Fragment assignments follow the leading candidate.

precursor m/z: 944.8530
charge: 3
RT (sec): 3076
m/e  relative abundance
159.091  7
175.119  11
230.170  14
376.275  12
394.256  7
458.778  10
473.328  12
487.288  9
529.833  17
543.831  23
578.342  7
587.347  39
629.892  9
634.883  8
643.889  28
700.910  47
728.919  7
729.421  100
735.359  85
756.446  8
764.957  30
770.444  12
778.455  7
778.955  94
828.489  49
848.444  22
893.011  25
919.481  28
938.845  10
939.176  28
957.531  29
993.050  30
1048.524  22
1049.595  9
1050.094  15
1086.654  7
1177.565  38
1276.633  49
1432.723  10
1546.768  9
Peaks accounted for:
- y1, 175.119
- y6, 735.359
- y7, 848.444
- y8, 919.481
- y9, 1048.524
- y10, 1177.565
- y11, 1276.633
- y13, 1432.723
- y14, 1546.768
- b3 2+, 394.256
- b4 2+, 458.778
- b5 2+, 487.288
- b6, 1086.654
- b6 2+, 543.831
- b7 2+, 587.347
- b8 2+, 643.889
- b9 2+, 700.910
- b10 2+, 729.421
- b11 2+, 778.955
- b12 2+, 828.489
- b13 2+, 893.011
- b14 2+, 957.531
- b15 2+, 993.050
- b16 2+, 1049.595
- b7-H2O 2+, 578.342
- b8-H2O 2+, 634.883
- b11-NH3 2+, 770.444
- precursor-H2O 3+, 938.845
- precursor-NH3 3+, 939.176
- intact tag, 230.170
- b16 2+ 13C, 1050.094
Proposed sequence: [TMT6plex]-AK[TMT6plex]EEGISLNGVVEEALPNAMFR
Reliability: secure
Monoisotopic mass: 2831.5257 Da | Protein match: Translation initiation factor IF-1 (infA, A0A6P1ZG19) | Residues: 2-23 | Species: Oceanidesulfovibrio marinus | Precursor neutral mass: 2831.537 Da

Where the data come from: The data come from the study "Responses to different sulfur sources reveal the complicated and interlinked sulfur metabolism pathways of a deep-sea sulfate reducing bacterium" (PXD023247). Species: Oceanidesulfovibrio marinus. Conditions of this sample: run type: fraction series; strain: CS1; material: cells. Proteolysis: trypsin. Instrument: Q Exactive Plus, HCD.